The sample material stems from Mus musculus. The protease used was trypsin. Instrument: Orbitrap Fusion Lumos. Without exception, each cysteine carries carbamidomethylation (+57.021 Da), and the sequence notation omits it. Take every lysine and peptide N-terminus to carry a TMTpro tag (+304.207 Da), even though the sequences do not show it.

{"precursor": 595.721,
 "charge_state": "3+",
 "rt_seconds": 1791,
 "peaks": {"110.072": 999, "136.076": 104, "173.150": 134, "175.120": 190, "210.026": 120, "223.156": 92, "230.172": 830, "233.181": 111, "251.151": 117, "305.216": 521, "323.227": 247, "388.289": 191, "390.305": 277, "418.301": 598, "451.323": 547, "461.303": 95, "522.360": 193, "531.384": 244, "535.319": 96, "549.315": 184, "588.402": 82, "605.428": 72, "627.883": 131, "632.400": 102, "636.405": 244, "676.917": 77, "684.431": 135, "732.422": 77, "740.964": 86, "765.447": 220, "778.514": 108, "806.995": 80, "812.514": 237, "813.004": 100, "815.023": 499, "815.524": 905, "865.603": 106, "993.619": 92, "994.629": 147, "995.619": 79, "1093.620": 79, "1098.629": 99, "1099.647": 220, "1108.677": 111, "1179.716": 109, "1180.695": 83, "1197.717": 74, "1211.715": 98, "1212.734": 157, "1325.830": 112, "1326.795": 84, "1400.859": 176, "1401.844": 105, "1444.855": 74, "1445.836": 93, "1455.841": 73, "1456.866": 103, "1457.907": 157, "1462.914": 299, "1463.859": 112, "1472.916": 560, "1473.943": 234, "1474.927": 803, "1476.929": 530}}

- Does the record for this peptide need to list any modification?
  No reportable modification.

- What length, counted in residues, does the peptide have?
  It has 8 residues.

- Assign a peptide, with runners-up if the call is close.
  #1 LLGKENAK (0.99)

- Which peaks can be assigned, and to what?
  intact tag = 305.216 | a1 = 390.305 | b1 = 418.301 | y1 = 451.323 | y2 = 522.360 | b2 = 531.384 | b3 = 588.402 | y6^2 = 627.883 | b6^2 = 632.400 | y3 = 636.405 | y7^2 = 684.431 | y4 = 765.447

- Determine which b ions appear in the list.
  b1, b2, b3 and b6.

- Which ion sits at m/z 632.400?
  At m/z 632.400: b6^2, corresponding to the first 6 residues (LLGKEN), charge 2+.

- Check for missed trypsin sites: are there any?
  missed=1; after K4.

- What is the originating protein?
  Mitochondrial import receptor subunit TOM70 (Tomm70, Q9CZW5), residues 237 to 244; it is shared, with other genes numbering 1.